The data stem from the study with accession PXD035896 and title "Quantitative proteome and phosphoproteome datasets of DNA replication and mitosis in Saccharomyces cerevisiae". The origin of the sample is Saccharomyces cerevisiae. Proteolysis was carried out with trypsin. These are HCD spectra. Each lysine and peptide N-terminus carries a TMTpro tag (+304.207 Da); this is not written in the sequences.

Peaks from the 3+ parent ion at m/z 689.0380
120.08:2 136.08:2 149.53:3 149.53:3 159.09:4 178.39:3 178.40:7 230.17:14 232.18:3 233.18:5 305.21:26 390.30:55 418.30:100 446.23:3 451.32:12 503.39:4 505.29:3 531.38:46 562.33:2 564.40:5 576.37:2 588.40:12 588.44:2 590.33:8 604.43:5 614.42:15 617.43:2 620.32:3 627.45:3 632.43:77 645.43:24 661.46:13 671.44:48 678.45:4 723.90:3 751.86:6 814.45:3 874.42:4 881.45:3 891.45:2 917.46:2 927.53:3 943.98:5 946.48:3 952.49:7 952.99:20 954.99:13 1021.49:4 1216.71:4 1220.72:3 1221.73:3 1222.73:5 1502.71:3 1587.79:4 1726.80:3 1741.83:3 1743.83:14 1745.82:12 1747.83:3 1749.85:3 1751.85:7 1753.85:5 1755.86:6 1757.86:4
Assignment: AEDRDFWYNIK
How sure: 90%
Could also be: n/a
Chemical formula: C83[13C]14H143N19[15N]4O26; Precursor mass error: -0.2 ppm; Intensity explained: 11%; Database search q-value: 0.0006; Precursor neutral mass: 2064.092 Da; Stretches of unproven order: A1-E2, R4-D5, F6-Y8
Ion assignments:
m/z 120.08: imm(F)
m/z 136.08: imm(Y)
m/z 159.09: imm(W)
m/z 305.21: tag ion
m/z 446.23: b5(2+)
m/z 451.32: y1
m/z 505.29: b2
m/z 564.40: y2
m/z 620.32: b3
m/z 678.45: y3
m/z 874.42: b5-NH3
m/z 891.45: b5
m/z 1021.49: b6-NH3